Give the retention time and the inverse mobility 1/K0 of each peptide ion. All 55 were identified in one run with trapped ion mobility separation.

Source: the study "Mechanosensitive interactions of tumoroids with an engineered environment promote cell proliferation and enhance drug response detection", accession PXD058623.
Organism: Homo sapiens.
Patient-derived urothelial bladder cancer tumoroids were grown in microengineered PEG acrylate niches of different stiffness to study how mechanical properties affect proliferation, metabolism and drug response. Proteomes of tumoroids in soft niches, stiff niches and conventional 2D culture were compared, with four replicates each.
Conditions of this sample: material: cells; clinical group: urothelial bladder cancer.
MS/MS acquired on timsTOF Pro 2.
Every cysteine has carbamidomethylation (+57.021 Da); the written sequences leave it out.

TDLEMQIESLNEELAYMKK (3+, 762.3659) RT 39.5 min; 1/K0 = 0.941
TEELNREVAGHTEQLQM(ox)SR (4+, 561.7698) RT 14.3 min; 1/K0 = 0.786
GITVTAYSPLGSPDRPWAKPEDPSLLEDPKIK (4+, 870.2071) RT 32.1 min; 1/K0 = 1.035
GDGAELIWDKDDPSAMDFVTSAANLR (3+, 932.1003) RT 39.5 min; 1/K0 = 0.960
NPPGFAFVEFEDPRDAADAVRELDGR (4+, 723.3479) RT 38.6 min; 1/K0 = 0.929
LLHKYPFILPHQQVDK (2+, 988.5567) RT 22.7 min; 1/K0 = 1.147
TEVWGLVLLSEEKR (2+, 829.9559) RT 37.1 min; 1/K0 = 1.113
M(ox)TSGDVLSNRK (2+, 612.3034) RT 7.6 min; 1/K0 = 0.902
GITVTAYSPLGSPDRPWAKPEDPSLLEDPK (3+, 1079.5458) RT 32.8 min; 1/K0 = 1.065
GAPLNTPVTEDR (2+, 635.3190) RT 16.2 min; 1/K0 = 0.884
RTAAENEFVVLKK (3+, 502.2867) RT 16.6 min; 1/K0 = 0.782
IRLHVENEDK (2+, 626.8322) RT 9.2 min; 1/K0 = 0.890
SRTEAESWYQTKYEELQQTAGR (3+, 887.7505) RT 26.4 min; 1/K0 = 0.952
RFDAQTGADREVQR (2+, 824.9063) RT 8.6 min; 1/K0 = 1.010
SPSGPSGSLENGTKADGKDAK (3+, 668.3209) RT 7.4 min; 1/K0 = 0.904
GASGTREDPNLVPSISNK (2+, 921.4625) RT 18.2 min; 1/K0 = 1.084
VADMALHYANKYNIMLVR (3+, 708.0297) RT 31.2 min; 1/K0 = 0.929
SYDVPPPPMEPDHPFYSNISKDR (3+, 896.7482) RT 27.6 min; 1/K0 = 1.027
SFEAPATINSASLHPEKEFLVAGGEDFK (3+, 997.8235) RT 32.6 min; 1/K0 = 1.066
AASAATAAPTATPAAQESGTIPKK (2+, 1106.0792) RT 12.7 min; 1/K0 = 1.236
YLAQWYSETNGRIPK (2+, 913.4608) RT 26.8 min; 1/K0 = 1.105
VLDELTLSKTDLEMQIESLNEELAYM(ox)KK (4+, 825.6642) RT 41.0 min; 1/K0 = 0.986
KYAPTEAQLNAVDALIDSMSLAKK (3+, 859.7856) RT 40.2 min; 1/K0 = 1.034
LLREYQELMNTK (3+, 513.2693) RT 25.1 min; 1/K0 = 0.755
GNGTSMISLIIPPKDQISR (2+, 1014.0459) RT 34.4 min; 1/K0 = 1.151
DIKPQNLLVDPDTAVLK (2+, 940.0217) RT 34.0 min; 1/K0 = 1.099
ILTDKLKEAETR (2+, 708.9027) RT 14.2 min; 1/K0 = 1.000
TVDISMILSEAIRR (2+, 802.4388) RT 40.8 min; 1/K0 = 1.083
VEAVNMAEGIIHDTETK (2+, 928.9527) RT 32.1 min; 1/K0 = 1.115
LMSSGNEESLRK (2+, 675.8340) RT 9.1 min; 1/K0 = 0.934
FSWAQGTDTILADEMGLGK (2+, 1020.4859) RT 41.3 min; 1/K0 = 1.166
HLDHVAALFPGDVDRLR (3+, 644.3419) RT 28.1 min; 1/K0 = 0.914
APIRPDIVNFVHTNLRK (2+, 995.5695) RT 28.2 min; 1/K0 = 1.176
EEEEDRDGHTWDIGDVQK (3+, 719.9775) RT 18.0 min; 1/K0 = 0.855
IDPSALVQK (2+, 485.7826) RT 21.8 min; 1/K0 = 0.781
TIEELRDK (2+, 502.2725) RT 9.5 min; 1/K0 = 0.810
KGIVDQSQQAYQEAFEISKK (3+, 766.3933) RT 27.3 min; 1/K0 = 0.959
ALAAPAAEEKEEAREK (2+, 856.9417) RT 8.6 min; 1/K0 = 1.121
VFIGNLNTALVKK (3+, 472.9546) RT 28.3 min; 1/K0 = 0.759
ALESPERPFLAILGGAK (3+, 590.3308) RT 42.0 min; 1/K0 = 0.844
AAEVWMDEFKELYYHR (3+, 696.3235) RT 37.1 min; 1/K0 = 0.873
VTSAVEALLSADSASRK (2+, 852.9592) RT 30.6 min; 1/K0 = 1.134
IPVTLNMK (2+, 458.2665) RT 23.9 min; 1/K0 = 0.782
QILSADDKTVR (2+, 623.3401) RT 11.4 min; 1/K0 = 0.919
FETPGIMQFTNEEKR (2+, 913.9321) RT 30.1 min; 1/K0 = 1.071
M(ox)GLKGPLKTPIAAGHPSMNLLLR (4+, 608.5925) RT 29.6 min; 1/K0 = 0.896
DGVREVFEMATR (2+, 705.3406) RT 30.4 min; 1/K0 = 0.951
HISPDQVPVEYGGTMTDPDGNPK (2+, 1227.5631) RT 23.6 min; 1/K0 = 1.217
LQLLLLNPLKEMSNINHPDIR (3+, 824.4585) RT 40.4 min; 1/K0 = 1.028
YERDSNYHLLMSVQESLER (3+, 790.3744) RT 32.2 min; 1/K0 = 0.902
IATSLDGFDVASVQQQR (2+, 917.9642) RT 31.4 min; 1/K0 = 1.067
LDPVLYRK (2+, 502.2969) RT 15.5 min; 1/K0 = 0.817
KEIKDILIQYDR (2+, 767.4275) RT 24.8 min; 1/K0 = 0.990
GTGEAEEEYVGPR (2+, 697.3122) RT 14.1 min; 1/K0 = 0.915
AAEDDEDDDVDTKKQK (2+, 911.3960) RT 5.2 min; 1/K0 = 1.000